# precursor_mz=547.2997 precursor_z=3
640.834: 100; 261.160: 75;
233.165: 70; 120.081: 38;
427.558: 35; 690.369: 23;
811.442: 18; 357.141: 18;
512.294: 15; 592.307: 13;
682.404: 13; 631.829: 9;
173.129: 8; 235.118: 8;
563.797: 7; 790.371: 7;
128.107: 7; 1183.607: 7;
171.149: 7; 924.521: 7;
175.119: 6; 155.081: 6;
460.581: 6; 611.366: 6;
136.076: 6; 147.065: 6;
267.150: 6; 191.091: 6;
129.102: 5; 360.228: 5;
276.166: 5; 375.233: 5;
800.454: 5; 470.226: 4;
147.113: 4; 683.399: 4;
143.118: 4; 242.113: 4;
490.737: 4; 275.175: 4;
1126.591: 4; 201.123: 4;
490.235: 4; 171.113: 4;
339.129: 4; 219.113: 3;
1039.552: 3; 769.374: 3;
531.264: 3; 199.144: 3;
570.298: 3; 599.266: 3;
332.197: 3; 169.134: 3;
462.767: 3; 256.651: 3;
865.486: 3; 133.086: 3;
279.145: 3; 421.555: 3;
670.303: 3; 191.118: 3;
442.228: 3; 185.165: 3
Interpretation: FIVPGSDIEAVHVTR (confidence 0.99)
Modifications: none | Precursor mass error: +2.6 ppm | Bonds covered: 13 of 14 | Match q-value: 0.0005 | Protein match: AAA protein (WBGene00096996, A0A2A6BN05) | Observed mass: 1638.877 Da | Residues the ladder does not order: F1-I2
Fragment matches:
* 640.834 = y12++
* 261.160 = b2
* 233.165 = a2
* 120.081 = F immonium
* 427.558 = y12+++
* 690.369 = y13++
* 811.442 = y7
* 357.141 = int PGSD
* 512.294 = y4
* 592.307 = y11++
* 682.404 = y6
* 631.829 = y12-H2O++
* 173.129 = int VT-CO
* 563.797 = y10++
* 1183.607 = y11
* 924.521 = y8
* 175.119 = y1
* 155.081 = int PG
* 460.581 = y13+++
* 611.366 = y5
* 360.228 = b3
* 276.166 = y2
* 375.233 = y3
* 470.226 = int PGSDI
* 143.118 = int AV-CO
* 242.113 = int PGS
* 1126.591 = y10
* 201.123 = int VT
* 171.113 = int AV
* 1039.552 = y9
* 599.266 = int PGSDIE
* 462.767 = y8++
* 256.651 = y4++

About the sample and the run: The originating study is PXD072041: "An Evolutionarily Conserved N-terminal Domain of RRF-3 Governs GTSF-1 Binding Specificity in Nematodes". Species in the dataset: Caenorhabditis briggsae and Pristionchus pacificus. Sample details: material: whole animals (gravid adults); genotype: wild type; treatment: IgG control (rabbit IgG); time: adult; extract: immunoprecipitation. Proteolysis: trypsin. The measurements used Q Exactive Plus as the mass spectrometer and HCD for fragmentation.